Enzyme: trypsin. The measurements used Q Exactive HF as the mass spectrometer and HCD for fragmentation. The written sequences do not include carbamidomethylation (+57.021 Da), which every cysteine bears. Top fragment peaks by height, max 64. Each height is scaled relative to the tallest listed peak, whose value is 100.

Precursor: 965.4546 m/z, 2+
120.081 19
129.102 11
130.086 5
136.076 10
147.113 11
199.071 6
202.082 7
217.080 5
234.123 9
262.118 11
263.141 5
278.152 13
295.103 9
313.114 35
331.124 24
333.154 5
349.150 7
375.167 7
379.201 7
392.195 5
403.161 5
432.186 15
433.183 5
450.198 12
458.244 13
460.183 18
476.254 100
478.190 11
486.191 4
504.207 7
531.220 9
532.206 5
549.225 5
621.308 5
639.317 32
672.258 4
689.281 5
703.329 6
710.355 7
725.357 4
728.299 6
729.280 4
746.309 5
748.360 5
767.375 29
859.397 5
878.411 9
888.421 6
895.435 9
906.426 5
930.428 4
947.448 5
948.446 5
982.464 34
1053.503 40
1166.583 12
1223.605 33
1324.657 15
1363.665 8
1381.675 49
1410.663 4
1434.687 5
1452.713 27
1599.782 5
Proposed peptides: {"ESNFAGTGLASQGAYPTMK": "almost certain"}
Mods: none
Neutral mass: 1928.895 Da
Order not fixed by the main ion series: E1-S2
Annotated peaks: 120.081 = F immonium, 129.102 = y1-H2O, 130.086 = y1-NH3, 136.076 = Y immonium, 147.113 = y1, 199.071 = b2-H2O, 202.082 = int(SN), 217.080 = b2, 234.123 = int(NF-CO), 262.118 = int(NF), 278.152 = y2, 313.114 = b3-H2O, 331.124 = b3, 333.154 = int(NFA), 349.150 = int(SNF), 379.201 = y3, 450.198 = a4, 458.244 = y4-H2O, 460.183 = b4-H2O, 476.254 = y4, 478.190 = b4, 531.220 = b5-H2O, 532.206 = b5-NH3, 549.225 = b5, 621.308 = y5-H2O, 639.317 = y5, 689.281 = b7-H2O, 710.355 = y6, 746.309 = b8-H2O, 767.375 = y7, 859.397 = b9-H2O, 878.411 = y8-NH3, 895.435 = y8, 930.428 = b10-H2O, 948.446 = b10, 982.464 = y9, 1053.503 = y10, 1166.583 = y11, 1223.605 = y12, 1324.657 = y13, 1363.665 = y14-H2O, 1381.675 = y14, 1452.713 = y15, 1599.782 = y16